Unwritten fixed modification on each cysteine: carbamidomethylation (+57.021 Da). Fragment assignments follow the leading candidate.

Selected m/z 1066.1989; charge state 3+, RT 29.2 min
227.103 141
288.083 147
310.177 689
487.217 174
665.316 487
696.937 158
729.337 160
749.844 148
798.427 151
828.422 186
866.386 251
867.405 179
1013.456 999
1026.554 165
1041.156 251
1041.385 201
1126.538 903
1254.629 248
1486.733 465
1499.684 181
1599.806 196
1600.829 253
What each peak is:
y2 +YK: 310.177
y5 +PEE: 665.316
y7 +NS: 866.386
y8 +F: 1013.456
y9 +I: 1126.538
y10 +K: 1254.629
y12 +TM: 1486.733
y13 +L: 1599.806
b8: 798.427
b10 +EV: 1026.554
b15++: 749.844
internal-PE: 227.103
internal-GN[Deamidated]D: 288.083
Peptide: VVGN[Deamidated]DKALEVGNADDVLTMKIFNSPEEYK
Match confidence: 0.75
Could also be: -
Precursor neutral mass: 3195.575 Da

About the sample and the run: The protease used was trypsin. Tandem mass spectra were obtained on Q Exactive HF by means of HCD fragmentation.